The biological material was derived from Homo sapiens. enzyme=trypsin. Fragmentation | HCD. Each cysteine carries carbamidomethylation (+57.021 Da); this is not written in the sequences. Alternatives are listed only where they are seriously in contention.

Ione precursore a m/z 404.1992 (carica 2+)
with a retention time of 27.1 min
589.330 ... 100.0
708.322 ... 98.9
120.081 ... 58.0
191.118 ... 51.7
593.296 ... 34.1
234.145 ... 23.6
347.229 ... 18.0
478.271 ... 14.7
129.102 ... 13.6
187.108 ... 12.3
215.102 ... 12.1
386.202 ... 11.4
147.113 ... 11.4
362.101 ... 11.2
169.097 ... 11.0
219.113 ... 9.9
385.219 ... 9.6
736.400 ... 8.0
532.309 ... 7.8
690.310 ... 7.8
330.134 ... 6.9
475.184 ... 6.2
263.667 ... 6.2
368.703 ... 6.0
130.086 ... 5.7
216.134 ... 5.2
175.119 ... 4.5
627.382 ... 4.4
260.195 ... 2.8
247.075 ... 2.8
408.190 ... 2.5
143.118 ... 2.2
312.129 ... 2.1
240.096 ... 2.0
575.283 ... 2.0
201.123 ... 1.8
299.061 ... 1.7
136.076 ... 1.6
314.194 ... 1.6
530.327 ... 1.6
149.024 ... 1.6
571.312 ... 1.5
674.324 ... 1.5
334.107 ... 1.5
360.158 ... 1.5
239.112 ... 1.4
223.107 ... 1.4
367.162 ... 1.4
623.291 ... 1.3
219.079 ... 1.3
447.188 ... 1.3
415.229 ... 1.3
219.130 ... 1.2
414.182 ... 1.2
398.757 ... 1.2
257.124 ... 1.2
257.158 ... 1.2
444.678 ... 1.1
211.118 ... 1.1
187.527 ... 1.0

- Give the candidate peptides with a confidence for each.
  - VDDMLSK [99%]

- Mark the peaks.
  y6	708.322
y5	593.296
y2	234.145
y3	347.229
y4	478.271
y1-H2O	129.102
a2	187.108
b2	215.102
y1	147.113
int DDM	362.101
y6-H2O	690.310
int DDML	475.184
y1-NH3	130.086
y2-H2O	216.134
int DM	247.075
y5-H2O	575.283
int LS	201.123
int DML	360.158
int DM-CO	219.079
int DMLS	447.188

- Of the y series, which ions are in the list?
  y1, y2, y3, y4, y5 and y6.